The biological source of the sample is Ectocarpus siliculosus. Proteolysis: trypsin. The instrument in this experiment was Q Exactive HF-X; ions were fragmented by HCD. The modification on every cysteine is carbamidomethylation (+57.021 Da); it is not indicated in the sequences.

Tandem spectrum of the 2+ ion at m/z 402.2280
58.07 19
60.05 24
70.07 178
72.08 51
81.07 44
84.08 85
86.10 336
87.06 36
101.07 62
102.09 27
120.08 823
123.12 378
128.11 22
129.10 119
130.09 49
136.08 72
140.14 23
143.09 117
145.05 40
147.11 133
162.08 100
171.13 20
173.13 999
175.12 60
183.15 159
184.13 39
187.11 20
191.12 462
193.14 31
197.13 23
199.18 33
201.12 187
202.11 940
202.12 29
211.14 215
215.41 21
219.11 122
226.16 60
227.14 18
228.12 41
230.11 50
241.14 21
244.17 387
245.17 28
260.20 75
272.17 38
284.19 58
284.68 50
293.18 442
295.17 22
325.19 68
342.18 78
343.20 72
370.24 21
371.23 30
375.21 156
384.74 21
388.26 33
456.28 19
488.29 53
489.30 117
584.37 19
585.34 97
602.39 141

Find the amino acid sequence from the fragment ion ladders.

The precursor is at m/z 402.2280, its charge is 2+, and its neutral mass is 802.441 Da.

y ions, from the C-terminus, starting at water plus a proton (19.018):
y1 147.11: +128.09 = K
y2 244.17: +97.06 = P
y3 375.21: +131.04 = M
y4 488.29: +113.08 = L/I
y5 585.34: +97.05 = P
Subtracting the last y ion from MH+: 218.11 = a gap that could be A + F

So far the sequence reads <218.11>PLMPK, with masses in place of the unread parts. Read L as L or I.

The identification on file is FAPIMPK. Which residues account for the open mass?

Gap 218.11 -> FA (218.106)
The whole peptide comes to 802.441 Da, against 802.441 measured.

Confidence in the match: 99%
Peaks accounted for:
70.07 → immonium P
84.08 → immonium K-NH3
86.10 → immonium L/I
120.08 → immonium F
129.10 → y1-H2O
130.09 → y1-NH3
147.11 → y1
191.12 → a2
219.11 → b2
226.16 → y2-H2O
227.14 → y2-NH3
244.17 → y2
293.18 → y5²⁺
342.18 → PIM internal
375.21 → y3
488.29 → y4
585.34 → y5